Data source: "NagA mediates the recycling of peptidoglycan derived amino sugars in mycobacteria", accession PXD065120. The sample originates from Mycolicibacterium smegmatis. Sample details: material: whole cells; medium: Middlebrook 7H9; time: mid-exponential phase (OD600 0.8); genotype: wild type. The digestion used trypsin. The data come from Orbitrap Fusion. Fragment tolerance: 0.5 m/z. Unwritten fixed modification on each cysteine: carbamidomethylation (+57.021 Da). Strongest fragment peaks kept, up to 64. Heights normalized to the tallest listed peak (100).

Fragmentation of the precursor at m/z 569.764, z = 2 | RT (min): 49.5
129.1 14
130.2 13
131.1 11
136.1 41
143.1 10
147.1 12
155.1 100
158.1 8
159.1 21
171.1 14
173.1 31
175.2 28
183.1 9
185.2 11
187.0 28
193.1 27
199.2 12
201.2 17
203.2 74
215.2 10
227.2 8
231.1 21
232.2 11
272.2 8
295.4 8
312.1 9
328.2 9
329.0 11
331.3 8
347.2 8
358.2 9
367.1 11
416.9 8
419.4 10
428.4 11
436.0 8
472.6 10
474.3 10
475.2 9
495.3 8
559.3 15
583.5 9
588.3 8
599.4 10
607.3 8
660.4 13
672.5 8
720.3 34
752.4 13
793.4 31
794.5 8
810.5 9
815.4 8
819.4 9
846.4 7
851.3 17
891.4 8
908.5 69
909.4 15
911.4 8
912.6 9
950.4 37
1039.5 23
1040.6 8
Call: VMDADRFDVA
Confidence: very strong
PTMs: none
Elemental formula: C48H75N13O17S
Monoisotopic mass: 1137.5125 Da
Protein match: Catalase-peroxidase 1 (katG1, A0R609)
Observed mass: 1137.513 Da
Order not fixed by the main ion series: A4-D5, R6-D8, V9-A10
Peak labels:
| m/z | ion |
|---|---|
| 607.3 | y5+ |
| 793.4 | y7+ |
| 908.5 | y8+ |
| 1039.5 | y9+ |
| 231.1 | b2+ |
| 950.4 | b8+ |
| 171.1 | y2-H2O+ |
| 295.4 | y5-H2O++ |
| 328.2 | b3-H2O+ |
| 203.2 | a2+ |
| 660.4 | a6+ |
| 794.5 | y7+ 13C |
| 909.4 | y8+ 13C |
| 1040.6 | y9+ 13C |